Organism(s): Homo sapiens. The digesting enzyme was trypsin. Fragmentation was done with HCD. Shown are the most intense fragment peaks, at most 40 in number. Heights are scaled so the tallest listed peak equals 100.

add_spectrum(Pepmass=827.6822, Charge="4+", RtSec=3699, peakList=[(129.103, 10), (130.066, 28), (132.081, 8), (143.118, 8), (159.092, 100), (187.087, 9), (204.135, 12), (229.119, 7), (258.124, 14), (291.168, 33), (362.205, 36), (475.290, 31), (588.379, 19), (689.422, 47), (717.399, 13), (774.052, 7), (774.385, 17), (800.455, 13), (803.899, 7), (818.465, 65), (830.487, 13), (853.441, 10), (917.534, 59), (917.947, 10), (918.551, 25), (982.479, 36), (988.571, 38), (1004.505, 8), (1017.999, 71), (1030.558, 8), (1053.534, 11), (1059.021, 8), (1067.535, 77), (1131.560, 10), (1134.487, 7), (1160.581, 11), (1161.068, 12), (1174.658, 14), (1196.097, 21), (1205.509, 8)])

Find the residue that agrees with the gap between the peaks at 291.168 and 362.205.
The distance between the peaks is 71.037, which fits the residue mass of alanine (A), 71.037.

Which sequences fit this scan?
KNVDFLIAEYFEHVEEAVWAVETLIASGK
Estimated probability: 99%

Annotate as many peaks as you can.
  129.103 y1-H2O+
  159.092 Imm-W
  204.135 y2+
  229.119 int(VE)
  258.124 int(WA)
  291.168 y3+
  362.205 y4+
  475.290 y5+
  588.379 y6+
  689.422 y7+
  717.399 b6+
  774.052 b19+++
  774.385 b19+++ iso1
  800.455 y8-H2O+
  803.899 b13++
  818.465 y8+
  830.487 b7+
  853.441 b14++
  917.534 y9+
  982.479 b16++
  988.571 y10+
  1017.999 b17++
  1030.558 b9+
  1059.021 b18-NH3++
  1067.535 b18++
  1160.581 b19++
  1174.658 y11+
  1196.097 b20++

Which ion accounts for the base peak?
Ion Imm-W is the peak at m/z 159.092: the immonium ion of tryptophan.

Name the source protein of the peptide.
Betaine--homocysteine S-methyltransferase 1 (BHMT, Q93088), residues 151 to 179.

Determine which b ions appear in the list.
b6, b7, b9, b13, b14, b16, b17, b18, b19 and b20.